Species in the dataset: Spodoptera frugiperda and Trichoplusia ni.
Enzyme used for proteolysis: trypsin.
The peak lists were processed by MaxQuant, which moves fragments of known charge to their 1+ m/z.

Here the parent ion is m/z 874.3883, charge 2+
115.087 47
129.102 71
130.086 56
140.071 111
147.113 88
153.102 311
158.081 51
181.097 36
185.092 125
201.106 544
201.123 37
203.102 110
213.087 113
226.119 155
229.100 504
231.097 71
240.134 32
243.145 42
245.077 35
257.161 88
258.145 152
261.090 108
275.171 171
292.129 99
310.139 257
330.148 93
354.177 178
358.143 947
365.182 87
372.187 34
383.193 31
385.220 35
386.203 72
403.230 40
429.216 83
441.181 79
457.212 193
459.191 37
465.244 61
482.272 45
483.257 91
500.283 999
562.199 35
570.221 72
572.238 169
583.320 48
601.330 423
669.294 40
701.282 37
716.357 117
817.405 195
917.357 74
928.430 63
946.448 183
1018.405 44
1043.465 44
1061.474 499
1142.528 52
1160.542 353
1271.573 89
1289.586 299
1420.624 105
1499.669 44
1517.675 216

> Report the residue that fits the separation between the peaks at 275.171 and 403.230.
A gap of 128.059 fits glutamine (Q), residue mass 128.059.

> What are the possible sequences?
ETPMEVDETDTPQQK
Reliability: 0.99

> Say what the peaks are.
{"y4": 500.283, "internal PME": 358.143, "internal PM-28": 201.106, "internal PM": 229.100, "y9": 1061.474, "y5": 601.330, "y10": 1160.542, "y11": 1289.586, "b3-18": 310.139, "y13": 1517.675, "y7": 817.405, "internal PMEV": 457.212, "y8": 946.448, "internal PQQ": 354.177, "y2": 275.171, "internal PMEVD": 572.238, "internal PQ": 226.119, "y2-17": 258.145, "y6": 716.357, "b2-18": 213.087, "a2": 203.102, "internal ME": 261.090, "y12": 1420.624, "internal TPM": 330.148, "y4-17": 483.257, "y11-18": 1271.573, "y1": 147.113, "y2-18": 257.161, "b4-18": 441.181, "b5-18": 570.221, "y3-17": 386.203, "b2": 231.097, "y1-18": 129.102, "y8-18": 928.430, "y1-17": 130.086, "y10-18": 1142.528, "y5-18": 583.320, "y4-18": 482.272, "y13-18": 1499.669, "y9-18": 1043.465, "y3": 403.230, "b6-18": 669.294, "internal PMEVDE": 701.282, "b4": 459.191, "internal DE": 245.077, "y3-18": 385.220}

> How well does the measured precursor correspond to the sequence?
Calculated m/z: 874.3882; error: +0.1 ppm.

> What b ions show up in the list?
b2 and b4.

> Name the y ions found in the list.
y1, y2, y3, y4, y5, y6, y7, y8, y9, y10, y11, y12 and y13.